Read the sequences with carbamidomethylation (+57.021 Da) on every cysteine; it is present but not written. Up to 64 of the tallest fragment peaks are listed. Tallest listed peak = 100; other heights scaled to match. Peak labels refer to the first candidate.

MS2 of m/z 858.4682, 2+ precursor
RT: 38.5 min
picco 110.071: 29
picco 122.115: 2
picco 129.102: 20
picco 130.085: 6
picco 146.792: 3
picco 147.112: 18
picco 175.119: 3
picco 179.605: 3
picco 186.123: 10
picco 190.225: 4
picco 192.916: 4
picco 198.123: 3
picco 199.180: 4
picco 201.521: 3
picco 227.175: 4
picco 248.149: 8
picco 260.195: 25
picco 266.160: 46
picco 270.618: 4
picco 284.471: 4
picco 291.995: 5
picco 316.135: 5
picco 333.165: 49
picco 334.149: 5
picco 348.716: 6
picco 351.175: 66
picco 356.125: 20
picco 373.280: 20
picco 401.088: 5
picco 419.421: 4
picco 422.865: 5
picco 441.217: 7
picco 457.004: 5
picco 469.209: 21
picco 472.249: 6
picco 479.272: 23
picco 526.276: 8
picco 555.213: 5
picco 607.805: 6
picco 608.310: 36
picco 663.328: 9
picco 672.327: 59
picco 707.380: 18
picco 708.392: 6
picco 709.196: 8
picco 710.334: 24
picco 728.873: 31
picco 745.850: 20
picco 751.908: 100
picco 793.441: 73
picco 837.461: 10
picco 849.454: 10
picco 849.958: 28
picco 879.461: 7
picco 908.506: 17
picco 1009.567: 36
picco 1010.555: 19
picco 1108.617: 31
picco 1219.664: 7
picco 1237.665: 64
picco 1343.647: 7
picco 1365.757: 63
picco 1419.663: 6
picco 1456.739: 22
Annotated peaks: 147.11 (y(1)) | 260.20 (y(2)) | 373.28 (y(3)) | 837.46 (y(7)) | 908.51 (y(8)) | 1108.62 (y(10)) | 1237.67 (y(11)) | 1365.76 (y(12)) | 751.91 (y(13)^2) | 351.18 (b(3)) | 479.27 (b(4)) | 608.31 (b(5)) | 707.38 (b(6)) | 879.46 (b(8)) | 526.28 (b(10)^2) | 607.81 (b(11)^2) | 1343.65 (b(12)) | 672.33 (b(12)^2) | 1456.74 (b(13)) | 728.87 (b(13)^2) | 129.10 (y(1)-H2O) | 130.09 (y(1)-NH3) | 1219.66 (y(11)-H2O) | 333.17 (b(3)-H2O) | 334.15 (b(3)-NH3) | 663.33 (b(12)-H2O^2) | 186.12 (a(2)) | 849.45 (precursor-H2O^2) | 849.96 (precursor-NH3^2) | 199.18 (int. II-CO) | 227.18 (int. II) | 266.16 (int. HK) | 110.07 (immonium H)
Likeliest peptide: NVHKEVTATAYEIIK, probability 0.99
Mods: none; Formula: C77H126N20O24; Calculated mass: 1714.9254 Da; Precursor error: -2.1 ppm; Backbone bonds with an ion: 12 of 14; Organism: Homo sapiens; Observed mass: 1714.922 Da; Residues the ladder does not order: N1-V2, T9-A10

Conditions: Sample source (organism): Homo sapiens. Digestion: trypsin. Fragmentation = HCD.